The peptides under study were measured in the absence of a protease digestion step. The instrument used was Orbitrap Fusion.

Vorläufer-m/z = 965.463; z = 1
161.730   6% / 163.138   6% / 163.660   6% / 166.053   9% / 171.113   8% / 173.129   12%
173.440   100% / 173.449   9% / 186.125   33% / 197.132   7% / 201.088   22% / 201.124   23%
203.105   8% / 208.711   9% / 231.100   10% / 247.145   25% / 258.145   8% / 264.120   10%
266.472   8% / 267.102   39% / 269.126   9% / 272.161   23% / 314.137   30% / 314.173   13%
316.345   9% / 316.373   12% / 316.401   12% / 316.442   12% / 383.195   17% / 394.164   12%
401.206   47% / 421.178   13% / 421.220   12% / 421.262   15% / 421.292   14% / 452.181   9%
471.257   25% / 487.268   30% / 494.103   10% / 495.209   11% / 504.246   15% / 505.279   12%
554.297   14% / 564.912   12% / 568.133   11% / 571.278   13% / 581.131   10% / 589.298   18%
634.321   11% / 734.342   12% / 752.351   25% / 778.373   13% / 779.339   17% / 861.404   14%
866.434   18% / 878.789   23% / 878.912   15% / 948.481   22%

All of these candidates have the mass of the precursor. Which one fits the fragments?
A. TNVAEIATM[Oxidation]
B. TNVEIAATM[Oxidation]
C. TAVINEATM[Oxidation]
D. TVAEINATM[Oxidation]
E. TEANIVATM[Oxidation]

Answer: D

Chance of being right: 99%
Peak assignments: 166.053 = y1; 173.129 = a2; 201.124 = b2; 203.105 = y2-CH4SO; 267.102 = y2; 272.161 = b3; 383.195 = b4-H2O; 401.206 = b4; 452.181 = y4